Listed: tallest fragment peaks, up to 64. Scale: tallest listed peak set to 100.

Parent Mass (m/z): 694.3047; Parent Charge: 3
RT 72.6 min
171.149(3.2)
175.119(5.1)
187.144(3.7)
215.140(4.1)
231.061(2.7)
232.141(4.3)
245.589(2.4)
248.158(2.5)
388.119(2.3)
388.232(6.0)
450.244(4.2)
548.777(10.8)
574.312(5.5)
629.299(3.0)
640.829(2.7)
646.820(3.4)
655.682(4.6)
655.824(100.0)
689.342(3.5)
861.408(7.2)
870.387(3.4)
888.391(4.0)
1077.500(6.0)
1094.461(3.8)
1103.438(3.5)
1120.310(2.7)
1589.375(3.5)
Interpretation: SLHGAYGDSVEEM(+15.99)DWGVGR
Match probability: 90%
Modified residues: oxidation on M13; Molecular formula: C88H129N25O32S; Mass error: -1.6 ppm; Explained intensity: 19%; From protein: Steryl-sulfatase (Sts, P50427); Location: 311-329; Taxon: Mus musculus
Assignments:
171.149(3.2) "?"
175.119(5.1) "y1"
187.144(3.7) "?"
215.140(4.1) "?"
231.061(2.7) "?"
232.141(4.3) "y2"
245.589(2.4) "?"
248.158(2.5) "?"
388.119(2.3) "?"
388.232(6.0) "y4"
450.244(4.2) "?"
548.777(10.8) "?"
574.312(5.5) "y5"
629.299(3.0) "b6"
640.829(2.7) "?"
646.820(3.4) "?"
655.682(4.6) "?"
655.824(100.0) "?"
689.342(3.5) "y6"
861.408(7.2) "?"
870.387(3.4) "b9-18"
888.391(4.0) "b9"
1077.500(6.0) "?"
1094.461(3.8) "y9"
1103.438(3.5) "?"
1120.310(2.7) "?"
1589.375(3.5) "?"

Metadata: The origin of the sample is Mus musculus. Cleaved with trypsin. MS2 spectra: HCD, acquired on Orbitrap Exploris 480.